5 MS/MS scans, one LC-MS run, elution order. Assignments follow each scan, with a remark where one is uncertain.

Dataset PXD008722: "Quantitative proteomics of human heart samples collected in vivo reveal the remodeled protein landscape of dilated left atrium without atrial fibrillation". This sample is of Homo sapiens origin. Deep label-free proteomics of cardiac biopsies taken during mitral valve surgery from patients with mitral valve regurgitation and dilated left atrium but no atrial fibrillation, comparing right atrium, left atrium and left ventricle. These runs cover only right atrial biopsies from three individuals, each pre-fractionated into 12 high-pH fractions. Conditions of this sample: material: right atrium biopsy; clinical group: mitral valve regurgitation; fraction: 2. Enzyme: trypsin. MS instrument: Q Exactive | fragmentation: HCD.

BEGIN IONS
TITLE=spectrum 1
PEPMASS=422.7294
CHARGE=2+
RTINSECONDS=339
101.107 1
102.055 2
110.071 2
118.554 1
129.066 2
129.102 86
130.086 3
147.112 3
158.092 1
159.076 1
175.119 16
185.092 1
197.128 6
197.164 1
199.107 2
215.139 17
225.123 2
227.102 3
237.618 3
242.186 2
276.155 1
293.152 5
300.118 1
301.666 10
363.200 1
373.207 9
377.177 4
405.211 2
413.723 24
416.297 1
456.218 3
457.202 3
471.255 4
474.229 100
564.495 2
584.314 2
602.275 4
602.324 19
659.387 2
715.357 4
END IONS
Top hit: EIKPSDR (confidence 0.75)
Labelled peaks:
y1+: 175.119
y3+: 377.177
y4+: 474.229
y4++: 237.618
y5+: 602.324
y5++: 301.666
y1-NH3+: 158.092
y4-H2O+: 456.218
y4-NH3+: 457.202
y5-H2O+: 584.314
y5-NH3++: 293.152
b2-H2O+: 225.123
a1+: 102.055
a2+: 215.139
parent-H2O++: 413.723
int(PS): 185.092
int(IK): 242.186
int(PSD): 300.118
imm. K: 101.107

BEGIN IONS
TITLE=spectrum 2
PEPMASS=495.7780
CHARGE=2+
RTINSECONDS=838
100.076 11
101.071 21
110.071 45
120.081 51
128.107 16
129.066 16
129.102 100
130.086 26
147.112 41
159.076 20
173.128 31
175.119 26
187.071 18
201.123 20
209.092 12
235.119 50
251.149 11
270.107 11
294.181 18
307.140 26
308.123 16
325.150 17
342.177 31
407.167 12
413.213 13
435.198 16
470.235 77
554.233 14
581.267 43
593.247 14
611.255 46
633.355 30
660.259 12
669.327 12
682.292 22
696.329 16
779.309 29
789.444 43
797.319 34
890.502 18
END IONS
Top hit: no confident match

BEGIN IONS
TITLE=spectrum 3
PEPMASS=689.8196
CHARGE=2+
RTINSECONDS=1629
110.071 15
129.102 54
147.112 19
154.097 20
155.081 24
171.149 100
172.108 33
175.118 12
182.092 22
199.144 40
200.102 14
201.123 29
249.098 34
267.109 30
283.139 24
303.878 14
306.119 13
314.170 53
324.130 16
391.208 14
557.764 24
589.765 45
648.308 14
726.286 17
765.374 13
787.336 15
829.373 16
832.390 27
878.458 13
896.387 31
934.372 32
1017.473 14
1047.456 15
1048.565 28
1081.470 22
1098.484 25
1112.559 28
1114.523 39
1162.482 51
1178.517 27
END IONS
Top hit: unknown

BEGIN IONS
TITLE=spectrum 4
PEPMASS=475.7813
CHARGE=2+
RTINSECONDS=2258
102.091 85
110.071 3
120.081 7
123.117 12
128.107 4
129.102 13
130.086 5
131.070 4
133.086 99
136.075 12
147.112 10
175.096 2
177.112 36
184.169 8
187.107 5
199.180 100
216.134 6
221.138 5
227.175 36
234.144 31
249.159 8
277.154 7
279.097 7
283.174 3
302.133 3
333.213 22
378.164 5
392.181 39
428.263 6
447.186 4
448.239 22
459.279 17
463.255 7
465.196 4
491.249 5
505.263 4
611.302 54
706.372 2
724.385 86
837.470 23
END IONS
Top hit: LLLDSYVK (confidence 0.80)
Labelled peaks:
y1+: 147.112
y5+: 611.302
y6+: 724.385
y7+: 837.470
b2+: 227.175
y1-H2O+: 129.102
y1-NH3+: 130.086
y6-H2O+: 706.372
a2+: 199.180
int(DSYV): 465.196
imm. Y: 136.075

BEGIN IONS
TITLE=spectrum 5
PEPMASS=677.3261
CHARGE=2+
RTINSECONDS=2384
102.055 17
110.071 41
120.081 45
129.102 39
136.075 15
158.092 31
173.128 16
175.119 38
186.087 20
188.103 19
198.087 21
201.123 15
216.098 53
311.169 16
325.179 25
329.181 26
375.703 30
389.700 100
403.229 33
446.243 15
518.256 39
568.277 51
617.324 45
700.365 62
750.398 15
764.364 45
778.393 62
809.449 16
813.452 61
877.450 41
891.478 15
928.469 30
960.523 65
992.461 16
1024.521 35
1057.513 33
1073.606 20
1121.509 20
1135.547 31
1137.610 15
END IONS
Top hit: no peptide assigned